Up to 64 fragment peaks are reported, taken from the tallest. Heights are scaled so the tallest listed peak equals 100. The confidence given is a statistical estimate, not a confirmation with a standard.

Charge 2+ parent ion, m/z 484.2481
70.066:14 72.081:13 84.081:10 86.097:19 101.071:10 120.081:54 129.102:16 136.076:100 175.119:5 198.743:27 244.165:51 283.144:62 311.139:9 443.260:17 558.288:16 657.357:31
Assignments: y2 +PK at 244.165, y4 +AQ at 443.260, y5 +D at 558.288, y6 +V at 657.357, b2 +YF at 311.139, y1-H2O at 129.102, a2 at 283.144, immonium P at 70.066, immonium V at 72.081, immonium K-NH3 at 84.081, immonium Q at 101.071, immonium F at 120.081, immonium Y at 136.076
Putative IDs:
1) YFVDAQPK, probability 0.99
PTMs: none
Mass error: +0.6 ppm
Bonds covered: 4 of 7
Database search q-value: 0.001
Precursor neutral mass: 966.482 Da

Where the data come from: Proteolysis: trypsin.